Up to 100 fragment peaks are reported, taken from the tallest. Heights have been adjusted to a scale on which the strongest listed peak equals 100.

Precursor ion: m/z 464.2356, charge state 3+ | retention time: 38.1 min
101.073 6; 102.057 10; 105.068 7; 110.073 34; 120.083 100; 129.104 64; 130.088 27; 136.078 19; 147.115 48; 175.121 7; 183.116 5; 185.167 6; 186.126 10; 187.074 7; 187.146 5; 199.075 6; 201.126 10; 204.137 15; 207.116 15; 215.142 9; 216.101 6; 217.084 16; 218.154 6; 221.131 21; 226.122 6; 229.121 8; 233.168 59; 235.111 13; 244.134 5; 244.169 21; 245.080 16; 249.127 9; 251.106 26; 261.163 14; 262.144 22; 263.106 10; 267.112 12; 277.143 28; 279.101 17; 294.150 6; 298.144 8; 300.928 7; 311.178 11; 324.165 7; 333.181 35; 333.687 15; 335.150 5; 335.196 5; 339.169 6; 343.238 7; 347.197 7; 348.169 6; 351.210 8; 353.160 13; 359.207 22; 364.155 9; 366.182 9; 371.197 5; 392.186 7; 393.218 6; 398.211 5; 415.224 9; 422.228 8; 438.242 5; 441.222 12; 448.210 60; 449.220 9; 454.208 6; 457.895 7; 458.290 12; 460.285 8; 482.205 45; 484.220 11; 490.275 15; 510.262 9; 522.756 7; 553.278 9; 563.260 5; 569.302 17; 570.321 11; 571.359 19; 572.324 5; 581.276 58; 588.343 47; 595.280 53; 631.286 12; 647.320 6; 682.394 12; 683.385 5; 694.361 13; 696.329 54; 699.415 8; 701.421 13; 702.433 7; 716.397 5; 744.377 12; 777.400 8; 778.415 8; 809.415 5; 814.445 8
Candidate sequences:
1. SQHEVLTFDADK at M+1 | 0.90
Measured neutral mass: 1389.685 Da (M+1 peak); Order not fixed by the main ion series: S1-Q2
What each peak is:
147.115 → y1 +K
262.144 → y2 +D
333.181 → y3 +A
448.210 → y4 +D
595.280 → y5 +F
298.144 → y5 2+
696.329 → y6 +T
809.415 → y7 +L
216.101 → b2 +SQ
353.160 → b3 +H
482.205 → b4 +E
581.276 → b5 +V
694.361 → b6 +L
398.211 → b7 2+ +T
129.104 → y1-H2O
130.088 → y1-NH3
244.134 → y2-H2O
510.262 → y9-H2O 2+
199.075 → b2-NH3
335.150 → b3-H2O
563.260 → b5-H2O
339.169 → b6-NH3 2+
777.400 → b7-H2O
454.208 → a4
553.278 → a5
457.895 → p-H2O 3+
187.074 → DA internal
187.146 → LT-CO internal
201.126 → EV-CO internal
215.142 → LT internal
221.131 → TF-CO internal
229.121 → EV internal
235.111 → FD-CO internal
249.127 → TF internal
263.106 → FD internal
267.112 → HE internal
348.169 → HEV-H2O internal
364.155 → TFD internal
366.182 → HEV internal
101.073 → immonium Q
102.057 → immonium E
110.073 → immonium H
120.083 → immonium F
Probable co-eluting peptide: DRPDFIHYAEK, 3+, precursor 464.23. Ions: y3 347.197, b4 484.220, y5 647.320, b6 744.377

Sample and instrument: The proteins were cleaved with trypsin. Instrument: Q Exactive HF-X (fragmentation by HCD).